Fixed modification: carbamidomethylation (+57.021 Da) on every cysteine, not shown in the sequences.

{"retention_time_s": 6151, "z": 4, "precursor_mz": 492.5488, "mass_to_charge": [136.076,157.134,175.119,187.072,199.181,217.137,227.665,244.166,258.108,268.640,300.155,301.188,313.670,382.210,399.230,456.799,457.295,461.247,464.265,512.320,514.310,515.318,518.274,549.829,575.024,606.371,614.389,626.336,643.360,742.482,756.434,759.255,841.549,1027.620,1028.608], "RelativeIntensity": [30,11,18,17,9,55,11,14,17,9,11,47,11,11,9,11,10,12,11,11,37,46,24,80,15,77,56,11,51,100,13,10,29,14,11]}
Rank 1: MLKGVNILADAVKVTLGPK - 99%
Modified residues: none | Chemical formula: C89H159N23O24S | Calculated monoisotopic mass: 1966.1649 Da | Mass error: +0.6 ppm | Bond coverage: 12 of 18 | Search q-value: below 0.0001 | Neutral mass: 1966.166 Da
What each peak is: 742.482 = y7, 549.829 = y11 2+, 606.371 = y12 2+, 614.389 = y6, 217.137 = a2, 643.360 = b6, 301.188 = y3, 515.318 = y5, 514.310 = y10 2+, 841.549 = y8, 187.072 = internal AD, 258.108 = internal ADA, 575.024 = y17 3+, 1027.620 = y10, 244.166 = y2, 626.336 = b6-NH3, 313.670 = b6-NH3 2+, 456.799 = y9 2+, 300.155 = internal LAD

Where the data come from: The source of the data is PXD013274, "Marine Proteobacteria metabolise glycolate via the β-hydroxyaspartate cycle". This one is from Paracoccus denitrificans PD1222. Recorded for this sample: strain: PD1222; material: cells; time: mid-exponential phase; extract: SDS lysate, tryptic peptides (SP3). Proteins were cut into peptides with trypsin. Instrument used: Q Exactive.